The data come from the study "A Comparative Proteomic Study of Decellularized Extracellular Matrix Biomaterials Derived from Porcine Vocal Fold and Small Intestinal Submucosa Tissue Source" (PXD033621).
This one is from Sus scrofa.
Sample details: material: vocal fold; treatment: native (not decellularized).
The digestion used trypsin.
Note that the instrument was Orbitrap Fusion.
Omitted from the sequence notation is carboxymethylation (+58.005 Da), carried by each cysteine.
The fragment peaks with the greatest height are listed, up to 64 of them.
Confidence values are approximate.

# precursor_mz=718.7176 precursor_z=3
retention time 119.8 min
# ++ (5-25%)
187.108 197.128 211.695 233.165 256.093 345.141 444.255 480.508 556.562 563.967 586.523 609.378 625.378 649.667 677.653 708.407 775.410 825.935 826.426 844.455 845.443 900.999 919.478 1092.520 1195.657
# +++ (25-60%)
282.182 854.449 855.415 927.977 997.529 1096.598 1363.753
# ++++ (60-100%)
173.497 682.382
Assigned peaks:
609.378 → y5
997.529 → y8
1096.598 → y9
1195.657 → y10
1363.753 → y12
682.382 → y12²⁺
775.410 → y14²⁺
825.935 → y15²⁺
854.449 → y16²⁺
927.977 → y17²⁺
187.108 → b2
845.443 → y16-H2O²⁺
919.478 → y17-NH3²⁺
282.182 → b3-H2O
345.141 → internal GTDA
Likeliest peptide: VSLFGTDAPAVVNCLHILAR [99%]
Elemental formula: C96H156N26O28S | Error: +0.3 ppm | Explained intensity: 59% | Bonds covered: 10 of 19 | Measured neutral mass: 2153.131 Da | Order taken from the database: V1-S2, D7-A8, P9-A10, N13-L15, H16-R20